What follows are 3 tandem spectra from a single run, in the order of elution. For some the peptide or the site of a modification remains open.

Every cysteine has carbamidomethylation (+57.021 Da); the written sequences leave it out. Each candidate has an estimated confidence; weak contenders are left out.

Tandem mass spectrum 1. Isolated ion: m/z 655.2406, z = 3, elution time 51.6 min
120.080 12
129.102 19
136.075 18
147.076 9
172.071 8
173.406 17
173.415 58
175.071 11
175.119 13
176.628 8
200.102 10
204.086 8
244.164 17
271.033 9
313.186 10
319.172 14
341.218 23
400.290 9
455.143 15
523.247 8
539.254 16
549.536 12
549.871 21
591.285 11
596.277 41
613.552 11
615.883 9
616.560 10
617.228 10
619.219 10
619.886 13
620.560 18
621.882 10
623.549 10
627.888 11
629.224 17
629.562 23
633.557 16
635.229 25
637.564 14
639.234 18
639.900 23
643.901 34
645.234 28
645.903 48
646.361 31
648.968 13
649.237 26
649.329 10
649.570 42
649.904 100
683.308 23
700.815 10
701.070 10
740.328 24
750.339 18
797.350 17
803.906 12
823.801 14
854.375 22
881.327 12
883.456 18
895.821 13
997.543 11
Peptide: no confident match

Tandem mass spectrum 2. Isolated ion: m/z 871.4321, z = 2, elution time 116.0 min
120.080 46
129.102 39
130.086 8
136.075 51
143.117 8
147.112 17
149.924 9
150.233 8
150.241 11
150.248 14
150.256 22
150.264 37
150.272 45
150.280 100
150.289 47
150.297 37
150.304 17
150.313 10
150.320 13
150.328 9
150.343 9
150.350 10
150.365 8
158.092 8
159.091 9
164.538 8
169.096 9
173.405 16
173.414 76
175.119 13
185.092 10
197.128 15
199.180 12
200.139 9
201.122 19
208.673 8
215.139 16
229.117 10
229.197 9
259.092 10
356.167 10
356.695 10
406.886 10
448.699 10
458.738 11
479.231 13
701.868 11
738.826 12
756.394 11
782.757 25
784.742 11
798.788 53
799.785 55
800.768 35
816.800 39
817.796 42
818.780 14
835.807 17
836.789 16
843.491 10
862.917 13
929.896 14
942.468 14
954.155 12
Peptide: no peptide assigned

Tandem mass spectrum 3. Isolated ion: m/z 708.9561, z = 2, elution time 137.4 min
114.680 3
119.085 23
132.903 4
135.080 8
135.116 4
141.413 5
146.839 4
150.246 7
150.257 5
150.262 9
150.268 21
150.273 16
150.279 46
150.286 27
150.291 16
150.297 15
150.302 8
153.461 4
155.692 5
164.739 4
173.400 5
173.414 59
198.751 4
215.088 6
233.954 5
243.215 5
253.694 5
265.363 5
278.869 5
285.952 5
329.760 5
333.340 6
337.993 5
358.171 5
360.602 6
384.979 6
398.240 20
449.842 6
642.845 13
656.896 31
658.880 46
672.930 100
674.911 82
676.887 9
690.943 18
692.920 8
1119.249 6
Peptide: not identified

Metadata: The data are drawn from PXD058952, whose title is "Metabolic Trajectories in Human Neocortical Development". The analysed material came from Homo sapiens. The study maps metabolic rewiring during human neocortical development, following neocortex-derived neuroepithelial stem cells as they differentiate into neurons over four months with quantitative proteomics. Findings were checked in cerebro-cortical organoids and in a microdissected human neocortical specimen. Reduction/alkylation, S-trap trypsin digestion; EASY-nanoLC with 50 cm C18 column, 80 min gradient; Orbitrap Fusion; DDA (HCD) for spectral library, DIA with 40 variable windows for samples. Proteolytic enzyme: trypsin. For these measurements the instrument was Orbitrap Fusion and fragmentation was done by HCD.